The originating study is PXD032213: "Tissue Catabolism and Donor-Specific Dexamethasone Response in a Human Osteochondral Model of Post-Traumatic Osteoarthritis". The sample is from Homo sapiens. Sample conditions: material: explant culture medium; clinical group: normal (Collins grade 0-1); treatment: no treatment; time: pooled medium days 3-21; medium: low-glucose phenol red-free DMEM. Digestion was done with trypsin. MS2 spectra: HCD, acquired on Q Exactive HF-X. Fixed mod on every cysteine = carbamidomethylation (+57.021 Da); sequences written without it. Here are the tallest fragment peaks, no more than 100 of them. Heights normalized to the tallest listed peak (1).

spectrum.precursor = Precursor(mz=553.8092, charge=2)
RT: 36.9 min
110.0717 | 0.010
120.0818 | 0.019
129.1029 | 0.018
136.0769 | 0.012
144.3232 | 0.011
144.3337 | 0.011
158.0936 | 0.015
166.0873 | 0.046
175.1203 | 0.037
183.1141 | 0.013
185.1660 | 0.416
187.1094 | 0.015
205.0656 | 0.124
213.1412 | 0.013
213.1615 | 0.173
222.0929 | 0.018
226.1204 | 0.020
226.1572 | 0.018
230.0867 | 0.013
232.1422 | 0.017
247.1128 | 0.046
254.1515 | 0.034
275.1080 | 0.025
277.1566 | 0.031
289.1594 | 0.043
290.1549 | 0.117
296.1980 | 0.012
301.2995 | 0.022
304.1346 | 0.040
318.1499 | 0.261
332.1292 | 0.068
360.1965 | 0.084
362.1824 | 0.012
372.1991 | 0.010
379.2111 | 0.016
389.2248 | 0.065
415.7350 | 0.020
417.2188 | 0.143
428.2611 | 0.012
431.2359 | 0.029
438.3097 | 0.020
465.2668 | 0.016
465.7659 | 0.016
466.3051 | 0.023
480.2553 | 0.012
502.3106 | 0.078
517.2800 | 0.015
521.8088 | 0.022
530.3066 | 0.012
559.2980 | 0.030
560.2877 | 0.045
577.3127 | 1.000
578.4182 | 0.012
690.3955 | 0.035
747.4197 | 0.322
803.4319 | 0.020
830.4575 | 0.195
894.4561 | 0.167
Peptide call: LVM(+15.99)GIPTFGR, probability 0.99
Backbone bonds with an ion: 8 of 9
Fragment matches: [(120.0818, "immonium F"), (158.0936, "y(1)-NH3"), (175.1203, "y(1)"), (185.1660, "a(2)"), (205.0656, "int M(+15.99)G"), (213.1615, "b(2)"), (232.1422, "y(2)"), (247.1128, "int VM(+15.99)"), (289.1594, "y(5)^2+"), (296.1980, "b(3)-CH4SO"), (304.1346, "int VM(+15.99)G"), (318.1499, "int M(+15.99)GI"), (360.1965, "b(3)"), (362.1824, "y(3)-NH3"), (379.2111, "y(3)"), (389.2248, "a(4)"), (417.2188, "b(4)"), (466.3051, "b(5)-CH4SO"), (480.2553, "y(4)"), (502.3106, "a(5)"), (521.8088, "precursor-CH4SO^2+"), (530.3066, "b(5)"), (559.2980, "y(5)-H2O"), (560.2877, "y(5)-NH3"), (577.3127, "y(5)"), (690.3955, "y(6)"), (747.4197, "y(7)"), (830.4575, "y(8)-CH4SO"), (894.4561, "y(8)")]